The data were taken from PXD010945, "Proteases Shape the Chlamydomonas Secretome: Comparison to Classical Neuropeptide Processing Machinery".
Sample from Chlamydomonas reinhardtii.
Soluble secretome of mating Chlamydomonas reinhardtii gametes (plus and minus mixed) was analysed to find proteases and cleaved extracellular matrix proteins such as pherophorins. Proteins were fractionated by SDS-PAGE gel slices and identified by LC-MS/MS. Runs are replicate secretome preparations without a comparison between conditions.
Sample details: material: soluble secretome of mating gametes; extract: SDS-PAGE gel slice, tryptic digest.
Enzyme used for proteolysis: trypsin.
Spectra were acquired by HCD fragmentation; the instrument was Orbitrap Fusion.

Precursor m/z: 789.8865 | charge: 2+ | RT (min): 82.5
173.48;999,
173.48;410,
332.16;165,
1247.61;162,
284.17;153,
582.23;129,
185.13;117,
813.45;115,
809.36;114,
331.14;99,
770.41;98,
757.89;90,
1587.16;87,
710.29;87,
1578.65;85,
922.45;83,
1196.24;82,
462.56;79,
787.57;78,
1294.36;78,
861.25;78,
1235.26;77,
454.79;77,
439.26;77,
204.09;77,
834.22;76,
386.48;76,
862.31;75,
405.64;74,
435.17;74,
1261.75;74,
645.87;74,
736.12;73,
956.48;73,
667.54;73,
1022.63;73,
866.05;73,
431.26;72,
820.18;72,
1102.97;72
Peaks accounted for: 185.13 b2, 284.17 y2, 332.16 b3, 435.17 y3, 439.26 internal-PVEI, 582.23 y4, 710.29 y5, 757.89 p-CH4SO^2, 770.41 b7, 809.36 y6, 922.45 y7, 1247.61 y10
Best hit: LAM(ox)PVEIVQFC(triox)HK
Conf.: 0.90
Calculated mass: 1577.7582 Da
Share of listed intensity explained: 28%
Bonds covered: 8 of 12
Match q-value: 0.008
Species: Chlamydomonas reinhardtii
Observed mass: 1577.758 Da
Residues whose order the peaks leave open: L1-A2, P4-E6, H12-K13